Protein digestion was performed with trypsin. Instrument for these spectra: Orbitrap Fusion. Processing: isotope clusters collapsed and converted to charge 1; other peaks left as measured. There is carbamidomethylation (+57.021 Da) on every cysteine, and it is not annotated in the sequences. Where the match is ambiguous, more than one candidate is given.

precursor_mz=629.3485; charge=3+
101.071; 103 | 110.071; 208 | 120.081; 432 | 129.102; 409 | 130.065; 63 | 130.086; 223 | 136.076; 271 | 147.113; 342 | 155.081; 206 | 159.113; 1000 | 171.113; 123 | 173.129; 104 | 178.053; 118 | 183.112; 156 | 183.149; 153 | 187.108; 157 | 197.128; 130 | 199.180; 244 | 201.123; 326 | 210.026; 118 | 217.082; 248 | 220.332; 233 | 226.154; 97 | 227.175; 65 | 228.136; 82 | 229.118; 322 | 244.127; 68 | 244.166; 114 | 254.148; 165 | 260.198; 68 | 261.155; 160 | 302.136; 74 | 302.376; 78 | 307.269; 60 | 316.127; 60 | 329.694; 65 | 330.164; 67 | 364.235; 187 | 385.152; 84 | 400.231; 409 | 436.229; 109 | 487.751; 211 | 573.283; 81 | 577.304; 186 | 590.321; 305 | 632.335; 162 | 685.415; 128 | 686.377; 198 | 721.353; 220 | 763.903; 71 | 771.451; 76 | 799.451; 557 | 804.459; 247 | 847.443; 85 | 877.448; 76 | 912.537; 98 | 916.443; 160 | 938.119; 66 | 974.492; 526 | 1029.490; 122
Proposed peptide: LLHIHANIPGVMSEINK
Posterior probability: 99%
Formula: C84H140N24O23S | Monoisotopic mass: 1885.0244 Da | Precursor mass error: -0.4 ppm | Explained intensity: 43% | Observed mass: 1885.024 Da
Fragment annotation: 110.071 [imm(H)] | 129.102 [y1-H2O] | 130.086 [y1-NH3] | 147.113 [y1] | 199.180 [a2] | 227.175 [b2] | 244.127 [y2-NH3] | 254.148 [internal-PGV] | 261.155 [y2] | 330.164 [internal-SEI] | 364.235 [b3] | 400.231 [b7 2+] | 436.229 [internal-IHAN] | 487.751 [y9 2+] | 573.283 [y5-NH3] | 590.321 [y5] | 685.415 [b6] | 721.353 [y6] | 799.451 [b7] | 877.448 [y8] | 912.537 [b8] | 974.492 [y9]